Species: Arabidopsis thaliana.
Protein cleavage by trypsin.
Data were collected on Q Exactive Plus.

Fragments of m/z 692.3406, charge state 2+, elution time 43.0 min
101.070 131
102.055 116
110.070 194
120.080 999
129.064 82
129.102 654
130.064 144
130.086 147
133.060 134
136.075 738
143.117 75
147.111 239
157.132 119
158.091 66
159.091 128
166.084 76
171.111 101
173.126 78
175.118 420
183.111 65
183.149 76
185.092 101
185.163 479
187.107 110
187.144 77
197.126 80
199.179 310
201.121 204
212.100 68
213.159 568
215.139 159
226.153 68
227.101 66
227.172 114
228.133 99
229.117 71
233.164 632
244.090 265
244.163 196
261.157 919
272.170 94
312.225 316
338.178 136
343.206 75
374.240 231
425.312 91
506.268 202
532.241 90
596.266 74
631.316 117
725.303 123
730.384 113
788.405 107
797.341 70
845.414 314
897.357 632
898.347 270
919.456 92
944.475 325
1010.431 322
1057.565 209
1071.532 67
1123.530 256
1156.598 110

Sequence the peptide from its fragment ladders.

Converting the precursor at m/z 692.3406 (2+) to neutral mass gives 1382.667 Da.

The y-ion series, read from the C-terminus, with a start of 19.018 (water plus a proton):
y1 175.118: +156.100 = R
y2 338.178: +163.060 = Y
y4 596.266: +258.088 = perhaps E + E
y5 725.303: +129.037 = E
y7 897.357: +172.054 = a gap that fits D + G (order open)
y8 1010.431: +113.074 = L/I
y9 1123.530: +113.099 = L/I
Interval from the last y ion to the full peptide (MH+): 260.14 = a gap that fits F + L/I (order open)

b series, reading in from the N-terminus, initial value a proton (1.007):
b2 261.157: +260.150 = a gap that fits F + L/I (order open)
b3 374.240: +113.083 = L/I
b ion 788.405: +414.165 = unidentified residues

Sequence with mass gaps: (260.150 Da)LL(172.054 Da)E(258.088 Da)YR. L stands for leucine or isoleucine, which have the same mass.

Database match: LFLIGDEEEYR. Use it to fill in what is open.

LF weighs 260.152, for the gap of 260.150.
GD weighs 172.048, for the gap of 172.054.
EE weighs 258.085, for the gap of 258.088.
Its calculated mass is 1382.672 Da, and the precursor gives 1382.667.

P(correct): 99%
Identified fragments: 120.080 imm. F, 261.157 b2, 136.075 imm. Y, 233.164 a2, 897.357 y7, 175.118 y1, 1010.431 y8, 199.179 internal-LI-CO, 1123.530 y9, 374.240 b3, 338.178 y2, 725.303 y5, 102.055 imm. E, 227.172 internal-LI, 788.405 b7, 171.111 internal-IG, 143.117 internal-IG-CO, 596.266 y4, 158.091 y1-NH3